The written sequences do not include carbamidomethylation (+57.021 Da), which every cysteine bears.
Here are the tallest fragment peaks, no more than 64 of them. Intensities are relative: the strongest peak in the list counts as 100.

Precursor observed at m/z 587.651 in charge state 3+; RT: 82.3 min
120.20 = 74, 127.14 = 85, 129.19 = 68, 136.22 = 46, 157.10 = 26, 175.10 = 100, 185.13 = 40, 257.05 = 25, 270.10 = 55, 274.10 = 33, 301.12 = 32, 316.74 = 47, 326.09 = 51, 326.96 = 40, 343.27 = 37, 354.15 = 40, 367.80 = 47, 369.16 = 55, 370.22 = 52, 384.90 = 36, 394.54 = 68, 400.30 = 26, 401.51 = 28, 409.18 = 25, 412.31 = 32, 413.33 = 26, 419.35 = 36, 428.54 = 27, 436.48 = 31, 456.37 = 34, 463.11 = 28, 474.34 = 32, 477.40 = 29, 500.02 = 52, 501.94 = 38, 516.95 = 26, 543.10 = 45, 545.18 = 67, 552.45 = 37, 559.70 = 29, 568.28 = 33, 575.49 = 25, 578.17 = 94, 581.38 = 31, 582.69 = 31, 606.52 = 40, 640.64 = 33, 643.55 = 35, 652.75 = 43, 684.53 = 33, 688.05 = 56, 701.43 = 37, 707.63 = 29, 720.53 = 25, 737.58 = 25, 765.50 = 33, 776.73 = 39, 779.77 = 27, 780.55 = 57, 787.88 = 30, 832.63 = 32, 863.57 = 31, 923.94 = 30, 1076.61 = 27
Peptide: AMLAAKVEDMINTVVR (99%)
Modified residues: none | Molecular formula: C75H133N21O23S2 | Calculated mass: 1759.9325 Da | Intensity explained: 18% | Precursor neutral mass: 1759.931 Da | Stretches of unproven order: A1-M2, L3-A4, K6-V7, E8-D9, I11-N12, T13-V14, V15-R16
Peaks accounted for:
y1-H2O	157.10
y1 or a2	175.10
y2-NH3	257.05
y2	274.10
b7^2	343.27
y4	474.34
y11^2	652.75
y12^2	688.05
y6	701.43
y14^2	779.77
y7	832.63
y9	1076.61

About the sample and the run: In terms of species, the sample is from Methylorubrum extorquens PA1. Experimental condition: strain: PA1; material: bacterial cells. The enzyme used for digestion was trypsin. Which instrument and fragmentation? Orbitrap Fusion and HCD. Fragment masses are of low resolution, good to about 0.5 m/z.